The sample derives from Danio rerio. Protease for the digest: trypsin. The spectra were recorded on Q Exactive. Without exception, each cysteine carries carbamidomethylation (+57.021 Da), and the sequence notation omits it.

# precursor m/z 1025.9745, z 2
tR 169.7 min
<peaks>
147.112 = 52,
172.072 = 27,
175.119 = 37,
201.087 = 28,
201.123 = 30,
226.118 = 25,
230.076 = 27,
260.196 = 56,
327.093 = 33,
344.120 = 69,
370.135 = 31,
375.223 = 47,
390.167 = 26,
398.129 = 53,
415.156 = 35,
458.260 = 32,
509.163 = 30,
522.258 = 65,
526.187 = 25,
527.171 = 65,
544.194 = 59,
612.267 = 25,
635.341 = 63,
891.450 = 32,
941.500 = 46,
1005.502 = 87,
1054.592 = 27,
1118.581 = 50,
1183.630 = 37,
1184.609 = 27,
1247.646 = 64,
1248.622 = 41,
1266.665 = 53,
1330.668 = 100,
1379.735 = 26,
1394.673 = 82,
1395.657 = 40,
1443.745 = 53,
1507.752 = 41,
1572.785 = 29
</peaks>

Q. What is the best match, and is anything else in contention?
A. NGGDAEIM(ox)ELNQQLM(ox)DLK
Confidence: 0.99

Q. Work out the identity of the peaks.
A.
147.112: y1
260.196: y2
375.223: y3
522.258: y4
635.341: y5
891.450: y7
1005.502: y8
1118.581: y9
1394.673: y11
1507.752: y12
172.072: b2
344.120: b4
415.156: b5
544.194: b6
458.260: y4-CH4SO
941.500: y8-CH4SO
1054.592: y9-CH4SO
1183.630: y10-CH4SO
1330.668: y11-CH4SO
1443.745: y12-CH4SO
1572.785: y13-CH4SO
327.093: b4-NH3
398.129: b5-NH3
526.187: b6-H2O
527.171: b6-NH3
201.087: internal AE
230.076: internal GGD
390.167: internal EIM(ox)

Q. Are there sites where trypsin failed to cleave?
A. None present.